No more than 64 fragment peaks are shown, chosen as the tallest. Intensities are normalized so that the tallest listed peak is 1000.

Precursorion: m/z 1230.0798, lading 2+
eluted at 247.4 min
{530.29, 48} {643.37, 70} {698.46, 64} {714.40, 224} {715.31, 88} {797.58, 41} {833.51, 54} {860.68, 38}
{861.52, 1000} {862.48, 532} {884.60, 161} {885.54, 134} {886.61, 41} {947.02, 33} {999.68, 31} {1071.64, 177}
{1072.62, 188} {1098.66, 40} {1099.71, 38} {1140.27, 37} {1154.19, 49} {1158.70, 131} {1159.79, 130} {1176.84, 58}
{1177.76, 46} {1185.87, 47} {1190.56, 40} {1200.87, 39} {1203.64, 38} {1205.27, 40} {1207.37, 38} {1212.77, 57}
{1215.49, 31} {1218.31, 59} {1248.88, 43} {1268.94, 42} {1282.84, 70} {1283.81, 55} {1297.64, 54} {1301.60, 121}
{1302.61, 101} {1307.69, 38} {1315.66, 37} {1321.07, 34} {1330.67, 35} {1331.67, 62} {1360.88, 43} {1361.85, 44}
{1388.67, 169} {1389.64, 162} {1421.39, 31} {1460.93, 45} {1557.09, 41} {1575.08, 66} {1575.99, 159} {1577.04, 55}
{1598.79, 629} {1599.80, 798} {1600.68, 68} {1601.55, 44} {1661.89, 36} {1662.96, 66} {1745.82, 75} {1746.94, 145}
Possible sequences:
  [TMT6plex]-GQDLAFPLSPDWQVDYESY	85%
Mods: a TMT 6/10/11-plex tag on the N-terminus
Elemental formula: C111[13C]4H160N23[15N]O36
Monoisotopic mass: 2458.1532 Da
Precursor error: -3.3 ppm
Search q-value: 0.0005
Cleavage: one end was not made by the enzyme
Residues the ladder does not order: G1-D3, P7-L8, P10-Y19
Labelled peaks: 530.29 = b(3) | 643.37 = b(4) | 714.40 = b(5) | 715.31 = b(5) 13C | 833.51 = a(6) | 861.52 = b(6) | 862.48 = b(6) 13C | 1071.64 = b(8) | 1072.62 = y(8)-NH3 | 1158.70 = b(9) | 1301.60 = y(10) | 1302.61 = y(10) 13C | 1388.67 = y(11) | 1389.64 = y(11) 13C | 1598.79 = y(13) | 1745.82 = y(14)

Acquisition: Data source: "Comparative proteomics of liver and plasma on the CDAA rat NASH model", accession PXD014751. The sample originates from Rattus norvegicus. Rats were fed a choline-deficient L-amino acid-defined (CDAA) diet with cholesterol to induce NASH or a choline-supplemented (CSAA) control diet, and liver and plasma were profiled by TMT proteomics at 12 weeks to find fibrosis-predictive plasma biomarkers. Healthy and diseased animals were distributed equally across TMT plexes, and the results were integrated with liver RNA-Seq and histology. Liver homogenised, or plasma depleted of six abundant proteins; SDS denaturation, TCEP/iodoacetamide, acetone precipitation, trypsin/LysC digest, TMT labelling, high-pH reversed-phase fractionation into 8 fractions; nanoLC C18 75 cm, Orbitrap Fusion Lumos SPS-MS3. Experimental condition: strain: Han Wistar (RjHan:WI); time: 12 weeks on diet; diet: CDAA and CSAA animals mixed in one TMT plex. Protease used: trypsin. Instrument and fragmentation method: Orbitrap Fusion Lumos, CID. Fragment masses are of low resolution, good to about 0.5 m/z.